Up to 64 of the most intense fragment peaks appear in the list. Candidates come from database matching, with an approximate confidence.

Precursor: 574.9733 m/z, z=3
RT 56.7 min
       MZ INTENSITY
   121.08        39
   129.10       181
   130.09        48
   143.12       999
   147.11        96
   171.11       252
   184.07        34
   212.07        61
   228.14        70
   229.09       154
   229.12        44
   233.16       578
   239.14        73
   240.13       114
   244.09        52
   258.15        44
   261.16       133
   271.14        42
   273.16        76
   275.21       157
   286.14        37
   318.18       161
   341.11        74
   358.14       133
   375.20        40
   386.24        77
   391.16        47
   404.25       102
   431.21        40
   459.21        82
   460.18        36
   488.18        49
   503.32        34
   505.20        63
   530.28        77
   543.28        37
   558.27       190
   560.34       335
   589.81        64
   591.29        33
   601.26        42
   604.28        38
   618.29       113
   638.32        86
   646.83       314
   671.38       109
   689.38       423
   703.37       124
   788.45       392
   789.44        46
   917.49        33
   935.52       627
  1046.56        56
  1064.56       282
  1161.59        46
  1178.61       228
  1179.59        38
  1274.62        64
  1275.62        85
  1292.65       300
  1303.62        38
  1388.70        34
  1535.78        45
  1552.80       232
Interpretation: GLFINNEFVEGVEKK (confidence 99%)
Modifications: none | Molecular formula: C79H123N19O24 | Share of listed intensity explained: 85% | Bonds covered: 13 of 14 | Specificity: one end was not made by the enzyme
Annotation: 129.10: y1-H2O+, 130.09: y1-NH3+, 143.12: a2+, 147.11: y1+, 171.11: b2+, 228.14: int IN, 229.09: int NN, 229.12: int VE, 233.16: int LF-CO, 240.13: int EK-H2O, 244.09: int NE, 258.15: int EK, 261.16: int LF, 275.21: y2+, 286.14: int VEG, 318.18: b3+, 358.14: int NNE, 375.20: int FIN, 386.24: y3-H2O+, 391.16: int NEF, 404.25: y3+, 503.32: y4+, 505.20: int NNEF, 560.34: y5+, 589.81: y10++, 638.32: y11-NH3++, 646.83: y11++, 671.38: y6-H2O+, 689.38: y6+, 703.37: y12++, 788.45: y7+, 935.52: y8+, 1046.56: y9-H2O+, 1064.56: y9+, 1161.59: y10-NH3+, 1178.61: y10+, 1275.62: y11-NH3+, 1292.65: y11+, 1388.70: y12-NH3+, 1535.78: y13-NH3+, 1552.80: y13+

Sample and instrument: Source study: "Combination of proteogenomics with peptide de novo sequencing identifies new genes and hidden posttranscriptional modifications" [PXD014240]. The sample was obtained from Sordaria macrospora. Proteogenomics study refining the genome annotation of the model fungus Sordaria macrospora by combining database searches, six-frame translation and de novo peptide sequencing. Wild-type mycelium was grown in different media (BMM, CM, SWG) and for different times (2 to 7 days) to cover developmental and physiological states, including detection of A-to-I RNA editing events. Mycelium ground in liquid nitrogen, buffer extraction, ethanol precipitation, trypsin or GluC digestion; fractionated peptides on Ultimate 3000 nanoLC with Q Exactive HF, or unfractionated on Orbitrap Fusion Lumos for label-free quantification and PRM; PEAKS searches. The sample: strain: R19027 (wild type); genotype: wild type; genome: PRJNA391581; material: mycelium; time: 7 days; medium: BMM liquid medium; method: trypsin digestion, pH 8. Proteolytic enzyme: trypsin.